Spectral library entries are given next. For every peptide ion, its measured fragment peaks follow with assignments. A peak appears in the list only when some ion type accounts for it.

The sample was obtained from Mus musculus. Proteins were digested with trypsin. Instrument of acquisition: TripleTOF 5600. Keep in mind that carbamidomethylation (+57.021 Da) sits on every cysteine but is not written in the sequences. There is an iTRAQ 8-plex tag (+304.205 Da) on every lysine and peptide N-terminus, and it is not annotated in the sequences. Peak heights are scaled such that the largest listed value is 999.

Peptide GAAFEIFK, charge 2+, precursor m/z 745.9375
362.230	417	b1
433.268	437	b2
504.309	832	b3
598.378	414	y2
651.389	672	b4
752.416	322	a5
780.411	999	b5
Conf.: 99%

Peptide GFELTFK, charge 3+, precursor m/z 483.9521
102.055	49	imm E
215.138	52	LT internal
305.210	88	cleaved tag
362.232	679	b1
451.314	548	y1
481.305	481	a2
509.298	562	b2
598.380	291	y2
610.345	225	a3
638.341	999	b3
699.428	114	y3
723.427	71	a4
751.420	151	b4
834.459	117	b5-H2O
Conf.: 99%

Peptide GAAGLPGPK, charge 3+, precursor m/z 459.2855
274.687	279	y2++
362.231	242	b1
405.274	162	a2
433.271	429	b2
451.314	443	y1
476.304	114	a3
504.305	350	b3
548.364	239	y2
561.329	999	b4
605.386	265	y3
674.411	285	b5
702.447	186	y4
Conf.: 99%

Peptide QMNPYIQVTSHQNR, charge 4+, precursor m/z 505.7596
104.054	160	imm M
110.071	188	imm H
136.076	276	imm Y
175.119	128	y1
233.127	429	PY-CO internal
242.148	112	IQ internal
261.124	299	PY internal
305.210	281	cleaved tag
417.223	170	y3
433.266	999	b1
554.279	217	y4
564.302	154	b2
641.306	225	y5
678.347	133	b3
742.353	447	y6
841.416	249	y7
952.455	177	y8-NH3
969.478	350	y8
1082.561	161	y9
Conf.: 99%